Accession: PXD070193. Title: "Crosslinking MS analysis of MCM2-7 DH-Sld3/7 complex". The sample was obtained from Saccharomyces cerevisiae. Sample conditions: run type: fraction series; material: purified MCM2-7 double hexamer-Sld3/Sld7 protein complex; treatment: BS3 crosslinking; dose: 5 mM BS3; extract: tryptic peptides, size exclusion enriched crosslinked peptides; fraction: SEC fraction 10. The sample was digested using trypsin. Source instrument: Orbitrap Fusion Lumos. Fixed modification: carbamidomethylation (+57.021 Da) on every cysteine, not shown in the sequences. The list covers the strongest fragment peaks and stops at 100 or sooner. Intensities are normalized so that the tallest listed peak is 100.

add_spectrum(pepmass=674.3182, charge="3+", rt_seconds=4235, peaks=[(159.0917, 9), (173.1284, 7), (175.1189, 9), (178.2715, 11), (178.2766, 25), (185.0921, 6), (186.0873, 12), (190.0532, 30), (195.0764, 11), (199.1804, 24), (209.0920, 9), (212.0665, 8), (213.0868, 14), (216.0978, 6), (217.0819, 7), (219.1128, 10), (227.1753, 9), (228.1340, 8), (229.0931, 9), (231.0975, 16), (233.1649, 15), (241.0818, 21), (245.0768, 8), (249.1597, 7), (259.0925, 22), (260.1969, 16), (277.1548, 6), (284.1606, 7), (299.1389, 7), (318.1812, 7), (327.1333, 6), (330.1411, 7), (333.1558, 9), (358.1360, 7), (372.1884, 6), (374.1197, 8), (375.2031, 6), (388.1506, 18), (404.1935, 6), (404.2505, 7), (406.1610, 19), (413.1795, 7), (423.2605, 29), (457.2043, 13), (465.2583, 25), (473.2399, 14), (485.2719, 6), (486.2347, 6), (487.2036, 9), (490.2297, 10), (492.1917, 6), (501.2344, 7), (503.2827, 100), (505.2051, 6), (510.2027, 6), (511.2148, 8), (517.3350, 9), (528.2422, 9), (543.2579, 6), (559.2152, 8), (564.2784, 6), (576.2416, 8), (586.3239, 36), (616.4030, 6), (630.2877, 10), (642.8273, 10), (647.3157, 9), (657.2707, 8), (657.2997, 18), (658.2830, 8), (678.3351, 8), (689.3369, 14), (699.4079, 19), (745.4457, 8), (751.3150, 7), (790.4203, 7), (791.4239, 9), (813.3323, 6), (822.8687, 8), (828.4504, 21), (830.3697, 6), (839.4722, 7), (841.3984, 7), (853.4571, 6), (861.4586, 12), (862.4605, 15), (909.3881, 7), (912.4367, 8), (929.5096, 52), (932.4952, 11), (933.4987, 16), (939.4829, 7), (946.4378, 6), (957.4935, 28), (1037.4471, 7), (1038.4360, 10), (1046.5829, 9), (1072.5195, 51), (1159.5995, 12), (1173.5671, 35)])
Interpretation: EEFINNTTDEELYYIK
How sure: confident
Not ruled out: none in contention
Calculated monoisotopic mass: 2019.9313 Da; Precursor error: +0.7 ppm; Explained intensity: 30%; Protein's organism: Saccharomyces cerevisiae; Neutral mass: 2019.933 Da; Residues whose order the peaks leave open: I4-T7, I15-K16
Peak labels: 260.1969 (y_2); 423.2605 (y_3); 586.3239 (y_4); 699.4079 (y_5); 828.4504 (y_6); 957.4935 (y_7); 1072.5195 (y_8); 1173.5671 (y_9); 259.0925 (b_2); 406.1610 (b_3); 939.4829 (y_7-H2O); 241.0818 (b_2-H2O); 388.1506 (b_3-H2O); 501.2344 (b_4-H2O); 830.3697 (b_7-H2O); 231.0975 (a_2); 330.1411 (internal NNT); 374.1197 (internal DEE); 375.2031 (internal FIN); 487.2036 (internal DEEL)